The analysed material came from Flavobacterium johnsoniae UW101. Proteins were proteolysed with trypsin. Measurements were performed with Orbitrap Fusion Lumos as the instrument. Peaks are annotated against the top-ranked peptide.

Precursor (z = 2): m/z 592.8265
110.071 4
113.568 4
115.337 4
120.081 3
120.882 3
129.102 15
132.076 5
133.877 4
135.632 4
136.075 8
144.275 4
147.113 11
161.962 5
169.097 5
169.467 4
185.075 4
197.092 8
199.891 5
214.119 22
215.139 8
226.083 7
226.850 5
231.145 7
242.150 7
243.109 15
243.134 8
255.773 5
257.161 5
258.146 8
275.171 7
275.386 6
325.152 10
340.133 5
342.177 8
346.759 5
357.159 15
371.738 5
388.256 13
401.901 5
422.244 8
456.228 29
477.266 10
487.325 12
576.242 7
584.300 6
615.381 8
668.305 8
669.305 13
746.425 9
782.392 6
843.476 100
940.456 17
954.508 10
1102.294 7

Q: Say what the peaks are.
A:
| m/z | ion |
|---|---|
| 147.113 | y1 +K |
| 275.171 | y2 +Q |
| 388.256 | y3 +I |
| 487.325 | y4 +V |
| 615.381 | y5 +Q |
| 746.425 | y6 +M |
| 843.476 | y7 +P |
| 422.244 | y7²⁺ |
| 214.119 | b2 +VN |
| 342.177 | b3 +Q |
| 129.102 | y1-H2O |
| 257.161 | y2-H2O |
| 258.146 | y2-NH3 |
| 954.508 | y8-NH3 |
| 197.092 | b2-NH3 |
| 325.152 | b3-NH3 |
| 242.150 | internal IQ |
| 243.109 | internal NQ |
| 357.159 | internal QPM |
| 456.228 | internal PMQV |

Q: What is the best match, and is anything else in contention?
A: VNQPMQVIQK (99%)

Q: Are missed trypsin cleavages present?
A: Count: 0.